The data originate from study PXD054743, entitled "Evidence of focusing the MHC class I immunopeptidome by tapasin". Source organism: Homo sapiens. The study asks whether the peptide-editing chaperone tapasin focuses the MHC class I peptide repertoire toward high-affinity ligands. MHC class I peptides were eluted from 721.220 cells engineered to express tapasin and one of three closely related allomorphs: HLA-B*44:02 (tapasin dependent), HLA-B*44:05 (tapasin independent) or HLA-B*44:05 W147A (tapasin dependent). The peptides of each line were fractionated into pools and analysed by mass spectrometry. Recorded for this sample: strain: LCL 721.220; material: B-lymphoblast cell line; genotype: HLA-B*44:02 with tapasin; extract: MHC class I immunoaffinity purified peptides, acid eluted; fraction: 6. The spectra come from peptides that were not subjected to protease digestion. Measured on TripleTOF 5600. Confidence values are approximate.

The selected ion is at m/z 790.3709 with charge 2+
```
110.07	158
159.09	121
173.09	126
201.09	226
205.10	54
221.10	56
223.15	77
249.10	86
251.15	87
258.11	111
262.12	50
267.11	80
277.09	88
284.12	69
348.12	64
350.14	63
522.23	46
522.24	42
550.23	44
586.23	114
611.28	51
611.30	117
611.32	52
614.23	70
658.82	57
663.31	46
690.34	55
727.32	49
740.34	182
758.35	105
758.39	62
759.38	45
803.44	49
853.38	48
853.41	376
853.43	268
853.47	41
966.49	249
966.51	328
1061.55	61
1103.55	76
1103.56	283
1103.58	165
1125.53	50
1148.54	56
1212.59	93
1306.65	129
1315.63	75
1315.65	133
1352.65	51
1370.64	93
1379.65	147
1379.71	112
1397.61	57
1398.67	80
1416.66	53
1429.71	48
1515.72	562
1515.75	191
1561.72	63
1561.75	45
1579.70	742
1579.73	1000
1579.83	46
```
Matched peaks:
611.30  y(4)+
740.34  y(5)+
853.41  y(6)+
966.51  y(7)+
1103.56  y(8)+
1379.65  y(10)+
201.09  b(2)+
348.12  b(3)+
614.23  b(5)+
727.32  b(6)+
1125.53  b(9)+
1398.67  b(11)+
1315.65  y(10)-CH4SO+
550.23  b(5)-CH4SO+
663.31  b(6)-CH4SO+
1061.55  b(9)-CH4SO+
173.09  a(2)+
586.23  a(5)+
1579.73  parent+
110.07  imm H
159.09  imm W
Assignment: AEM[Oxidation]EHLLERSWY [high, 99%]
Mods: oxidation on M3; Formula: C70H102N18O22S; Precursor mass error: +8.6 ppm; Intensity explained: 45%; Bond coverage: 9 of 11; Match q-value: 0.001; Protein: E3 ubiquitin-protein ligase synoviolin (SYVN1, Q86TM6); Protein positions: 72-83; Neutral mass: 1578.727 Da; Residues whose order the peaks leave open: A1-E2, S10-W11